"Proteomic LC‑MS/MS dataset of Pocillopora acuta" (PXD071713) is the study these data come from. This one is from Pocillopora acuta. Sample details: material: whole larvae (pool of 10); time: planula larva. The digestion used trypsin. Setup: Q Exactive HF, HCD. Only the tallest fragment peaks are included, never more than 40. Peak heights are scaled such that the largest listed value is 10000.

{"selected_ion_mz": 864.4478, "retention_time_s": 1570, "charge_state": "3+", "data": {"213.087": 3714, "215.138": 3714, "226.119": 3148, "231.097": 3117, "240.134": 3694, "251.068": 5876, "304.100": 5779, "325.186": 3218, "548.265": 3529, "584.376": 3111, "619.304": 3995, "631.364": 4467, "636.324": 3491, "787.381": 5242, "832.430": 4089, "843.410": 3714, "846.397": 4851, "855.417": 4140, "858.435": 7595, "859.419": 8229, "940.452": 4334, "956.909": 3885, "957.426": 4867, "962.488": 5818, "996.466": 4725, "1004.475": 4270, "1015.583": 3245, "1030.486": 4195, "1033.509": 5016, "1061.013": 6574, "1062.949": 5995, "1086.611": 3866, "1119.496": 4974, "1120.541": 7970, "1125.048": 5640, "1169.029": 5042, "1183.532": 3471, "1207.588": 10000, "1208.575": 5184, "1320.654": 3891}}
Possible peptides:
1. LTQKLQETEEALSSASQKASNAEK: 99%
PTMs: none
Theoretical neutral mass: 2590.3086 Da
Error: +5.0 ppm
Intensity explained: 46%
Backbone bonds with an ion: 12 of 23
Marked peaks: 548.265 y5 | 619.304 y6 | 962.488 y9 | 1033.509 y10 | 1120.541 y11 | 1207.588 y12 | 1320.654 y13 | 940.452 y18^2 | 1004.475 y19^2 | 1061.013 y20^2 | 1125.048 y21^2 | 215.138 b2 | 584.376 b5 | 636.324 b11^2 | 325.186 b3-H2O | 858.435 prec-H2O^3 | 213.087 int(ET-H2O) | 231.097 int(ET)